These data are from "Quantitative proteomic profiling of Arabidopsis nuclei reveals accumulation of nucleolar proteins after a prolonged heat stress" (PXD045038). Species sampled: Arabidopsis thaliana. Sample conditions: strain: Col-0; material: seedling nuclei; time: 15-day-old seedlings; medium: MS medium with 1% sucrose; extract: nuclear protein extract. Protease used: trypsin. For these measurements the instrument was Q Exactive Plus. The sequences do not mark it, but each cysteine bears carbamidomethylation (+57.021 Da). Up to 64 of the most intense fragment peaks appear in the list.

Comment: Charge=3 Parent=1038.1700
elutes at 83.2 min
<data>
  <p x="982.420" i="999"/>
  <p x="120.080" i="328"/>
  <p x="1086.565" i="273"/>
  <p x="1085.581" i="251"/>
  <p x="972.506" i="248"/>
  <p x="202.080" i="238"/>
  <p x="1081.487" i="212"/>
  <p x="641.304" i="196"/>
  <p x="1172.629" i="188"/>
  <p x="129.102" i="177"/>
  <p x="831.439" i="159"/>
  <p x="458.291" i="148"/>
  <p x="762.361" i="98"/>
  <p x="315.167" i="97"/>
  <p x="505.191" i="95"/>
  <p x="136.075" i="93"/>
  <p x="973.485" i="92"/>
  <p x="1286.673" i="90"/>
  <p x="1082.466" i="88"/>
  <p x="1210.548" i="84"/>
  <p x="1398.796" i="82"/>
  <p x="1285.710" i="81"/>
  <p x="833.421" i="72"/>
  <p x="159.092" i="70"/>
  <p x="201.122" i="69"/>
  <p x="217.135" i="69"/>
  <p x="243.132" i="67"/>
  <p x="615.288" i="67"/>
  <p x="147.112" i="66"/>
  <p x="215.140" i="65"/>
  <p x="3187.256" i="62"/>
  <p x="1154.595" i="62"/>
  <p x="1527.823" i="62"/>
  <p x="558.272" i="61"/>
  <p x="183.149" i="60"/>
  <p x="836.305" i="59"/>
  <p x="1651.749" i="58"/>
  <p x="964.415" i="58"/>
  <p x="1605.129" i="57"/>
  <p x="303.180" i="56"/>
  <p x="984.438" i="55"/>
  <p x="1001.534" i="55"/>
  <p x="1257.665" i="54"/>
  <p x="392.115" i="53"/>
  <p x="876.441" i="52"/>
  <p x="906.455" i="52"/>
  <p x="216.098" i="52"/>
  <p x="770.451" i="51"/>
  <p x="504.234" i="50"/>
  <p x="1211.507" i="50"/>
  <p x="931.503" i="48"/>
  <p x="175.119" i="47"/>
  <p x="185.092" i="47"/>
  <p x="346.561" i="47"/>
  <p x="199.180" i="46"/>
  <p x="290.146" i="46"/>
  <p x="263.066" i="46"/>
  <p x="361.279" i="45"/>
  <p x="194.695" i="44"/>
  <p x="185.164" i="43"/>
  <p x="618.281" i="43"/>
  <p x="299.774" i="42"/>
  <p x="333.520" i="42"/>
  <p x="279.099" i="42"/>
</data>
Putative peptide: [Acetyl]-MDLGRFPIISILEDM[Oxidation]LEVPEDHNNEK, confident
Modifications: acetylation on the N-terminus and oxidation on M15
Theoretical neutral mass: 3111.4893 Da
Explained intensity: 54%
Residues the ladder does not order: M1-R5, P7-I8, D14-L16, P19-D21, N23-E25
Ion assignments: 147.112 (y1), 504.234 (y4), 641.304 (y5), 982.420 (y8), 1081.487 (y9), 1210.548 (y10), 615.288 (b5), 762.361 (b6), 972.506 (b8), 1085.581 (b9), 1172.629 (b10), 1285.710 (b11), 1398.796 (b12), 1527.823 (b13), 129.102 (y1-H2O), 964.415 (y8-H2O), 1154.595 (b10-H2O), 201.122 (internal IS), 215.140 (internal LE-CO), 243.132 (internal LE), 392.115 (internal EDM[Oxidation]), 120.080 (imm(F))